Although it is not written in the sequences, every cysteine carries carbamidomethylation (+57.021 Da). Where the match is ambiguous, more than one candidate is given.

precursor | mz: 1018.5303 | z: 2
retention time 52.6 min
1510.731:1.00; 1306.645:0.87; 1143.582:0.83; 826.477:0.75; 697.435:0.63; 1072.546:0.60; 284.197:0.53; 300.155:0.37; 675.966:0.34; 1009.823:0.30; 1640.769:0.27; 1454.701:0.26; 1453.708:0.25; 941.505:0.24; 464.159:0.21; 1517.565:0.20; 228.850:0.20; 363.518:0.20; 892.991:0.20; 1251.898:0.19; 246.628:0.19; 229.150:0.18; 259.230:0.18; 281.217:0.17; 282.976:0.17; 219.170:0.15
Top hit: GLILEGFYAMDEPALQIR (0.99)
Theoretical neutral mass: 2035.0448 Da
Precursor error: +0.6 ppm
Cleavages seen: 9 of 17
Organism: Chaetomium thermophilum
Residues the ladder does not order: G1-I3, L4-E5, P13-R18
Ion assignments:
* 697.435 = y6+
* 826.477 = y7+
* 941.505 = y8+
* 1072.546 = y9+
* 1143.582 = y10+
* 1306.645 = y11+
* 1453.708 = y12+
* 1510.731 = y13+
* 284.197 = b3+
* 300.155 = int LEG
* 1454.701 = y12+ 13C

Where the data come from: organism=Thermochaetoides thermophila. Experimental condition: material: purified mitochondrial complex I. The sample was digested using trypsin. Mass spectrometer Orbitrap Fusion Lumos, fragmentation HCD.